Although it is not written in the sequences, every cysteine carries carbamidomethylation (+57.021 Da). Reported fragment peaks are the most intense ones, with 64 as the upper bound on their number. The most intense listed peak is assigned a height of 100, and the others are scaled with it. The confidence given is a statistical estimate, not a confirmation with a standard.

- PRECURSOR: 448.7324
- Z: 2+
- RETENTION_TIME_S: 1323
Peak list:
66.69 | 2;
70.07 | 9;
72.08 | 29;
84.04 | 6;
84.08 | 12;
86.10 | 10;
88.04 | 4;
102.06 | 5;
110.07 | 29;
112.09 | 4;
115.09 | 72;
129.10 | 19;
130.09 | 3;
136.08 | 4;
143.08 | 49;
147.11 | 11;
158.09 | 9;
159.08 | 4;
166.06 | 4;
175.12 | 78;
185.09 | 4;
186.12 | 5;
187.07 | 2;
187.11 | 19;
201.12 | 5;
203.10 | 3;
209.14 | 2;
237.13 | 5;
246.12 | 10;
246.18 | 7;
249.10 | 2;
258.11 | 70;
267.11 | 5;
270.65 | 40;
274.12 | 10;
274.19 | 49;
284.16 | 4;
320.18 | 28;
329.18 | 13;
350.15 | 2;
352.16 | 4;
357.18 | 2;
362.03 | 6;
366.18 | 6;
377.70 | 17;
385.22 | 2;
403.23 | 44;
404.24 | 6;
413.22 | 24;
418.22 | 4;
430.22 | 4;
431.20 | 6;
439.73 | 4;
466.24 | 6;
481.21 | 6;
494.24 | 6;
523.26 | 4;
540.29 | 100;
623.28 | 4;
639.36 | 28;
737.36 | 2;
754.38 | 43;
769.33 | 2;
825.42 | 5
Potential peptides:
1) AADVHEVR, probability 0.99
Error: -1.0 ppm; Protein's organism: Mus musculus
Ions assigned:
540.29 → y4
175.12 → y1
115.09 → a2
258.11 → b3
274.19 → y2
143.08 → b2
403.23 → y3
754.38 → y6
270.65 → y4++
72.08 → Imm-V
110.07 → Imm-H
320.18 → y5++
639.36 → y5
413.22 → y7++
377.70 → y6++
329.18 → a4
158.09 → y1-NH3
84.04 → Imm-E-H2O
494.24 → b5
481.21 → internal-DVHE
366.18 → internal-VHE
466.24 → a5
267.11 → internal-HE
237.13 → internal-VH
825.42 → y7
102.06 → Imm-E
112.09 → Imm-R-NH3
623.28 → b6
523.26 → y4-NH3
352.16 → internal-DVH
159.08 → internal-AD-CO
439.73 → parent-H2O++
88.04 → Imm-D
385.22 → y3-H2O
187.07 → internal-AD
737.36 → y6-NH3
249.10 → internal-HE-H2O
209.14 → internal-VH-CO
357.18 → b4

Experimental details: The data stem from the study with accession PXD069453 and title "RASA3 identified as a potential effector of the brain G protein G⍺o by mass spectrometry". This sample is of Mus musculus origin. Sample conditions: material: whole brain lysate immunoprecipitate; treatment: control IgG IP; extract: gel plug in-gel tryptic digest. The protein sample was treated with trypsin for digestion. The mass spectrometer used for acquisition was Q Exactive Plus.